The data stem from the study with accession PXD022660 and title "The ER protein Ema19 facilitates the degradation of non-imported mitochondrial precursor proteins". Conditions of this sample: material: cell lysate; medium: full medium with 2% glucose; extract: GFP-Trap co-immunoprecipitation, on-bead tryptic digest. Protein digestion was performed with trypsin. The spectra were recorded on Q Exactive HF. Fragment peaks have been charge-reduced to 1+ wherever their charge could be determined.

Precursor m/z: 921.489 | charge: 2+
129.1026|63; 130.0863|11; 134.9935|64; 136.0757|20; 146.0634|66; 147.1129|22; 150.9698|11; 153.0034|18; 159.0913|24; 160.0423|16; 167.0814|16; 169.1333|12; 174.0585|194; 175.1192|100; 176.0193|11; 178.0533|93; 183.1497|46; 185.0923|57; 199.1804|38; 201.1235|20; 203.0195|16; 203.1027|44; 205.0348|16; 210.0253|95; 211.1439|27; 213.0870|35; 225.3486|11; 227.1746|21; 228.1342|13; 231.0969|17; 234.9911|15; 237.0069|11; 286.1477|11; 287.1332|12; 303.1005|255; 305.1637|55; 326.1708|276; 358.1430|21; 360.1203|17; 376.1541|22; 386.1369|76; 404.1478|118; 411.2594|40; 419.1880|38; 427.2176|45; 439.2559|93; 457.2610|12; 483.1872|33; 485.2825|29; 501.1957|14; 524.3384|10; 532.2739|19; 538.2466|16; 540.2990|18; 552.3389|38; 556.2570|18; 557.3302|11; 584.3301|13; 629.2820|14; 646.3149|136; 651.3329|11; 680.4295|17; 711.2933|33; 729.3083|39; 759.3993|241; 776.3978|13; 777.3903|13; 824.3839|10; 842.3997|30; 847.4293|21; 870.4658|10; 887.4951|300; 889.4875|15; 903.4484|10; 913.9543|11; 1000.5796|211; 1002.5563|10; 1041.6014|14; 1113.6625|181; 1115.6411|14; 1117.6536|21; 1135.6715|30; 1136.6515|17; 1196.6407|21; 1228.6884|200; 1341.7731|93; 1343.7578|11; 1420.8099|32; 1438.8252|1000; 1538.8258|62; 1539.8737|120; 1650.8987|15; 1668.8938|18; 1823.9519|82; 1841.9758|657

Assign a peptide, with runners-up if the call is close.
(+42.01)-METPLDLLKLNLDER (prob. 99%)

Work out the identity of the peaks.
175.1192	y1 +R
419.1880	y3 +DE
532.2739	y4 +L
646.3149	y5 +N
759.3993	y6 +L
887.4951	y7 +K
1000.5796	y8 +L
1113.6625	y9 +L
557.3302	y9(2+)
1228.6884	y10 +D
1341.7731	y11 +L
1438.8252	y12 +P
1539.8737	y13 +T
174.0585	b1 +(+42.01)-M
303.1005	b2 +E
404.1478	b3 +T
501.1957	b4 +P
729.3083	b6 +LD
842.3997	b7 +L
1538.8258	b13
286.1477	y2-18
287.1332	y2-17
629.2820	y5-17
870.4658	y7-17
1420.8099	y12-18
1650.8987	y14-18
386.1369	b3-18
483.1872	b4-18
824.3839	b7-18
146.0634	a1
376.1541	a3
1841.9758	precursor
183.1497	internal PL-28
199.1804	internal LL-28
203.1027	internal ET-28
211.1439	internal PL
213.0870	internal ET-18
227.1746	internal LL
228.1342	internal LN
231.0969	internal ET
326.1708	internal PLD
427.2176	internal TPLD
439.2559	internal PLDL
552.3389	internal PLDLL
680.4295	internal PLDLLK

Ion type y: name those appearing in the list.
y1, y3, y4, y5, y6, y7, y8, y9, y10, y11, y12 and y13.

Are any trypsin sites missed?
n = 1; after K9.

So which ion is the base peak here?
The signal at m/z 1438.8252 corresponds to y12, namely the last 12 residues (PLDLLKLNLDER), charge 1+.

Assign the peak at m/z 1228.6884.
The signal at m/z 1228.6884 is annotated y10: the last 10 residues (DLLKLNLDER), charge 1+.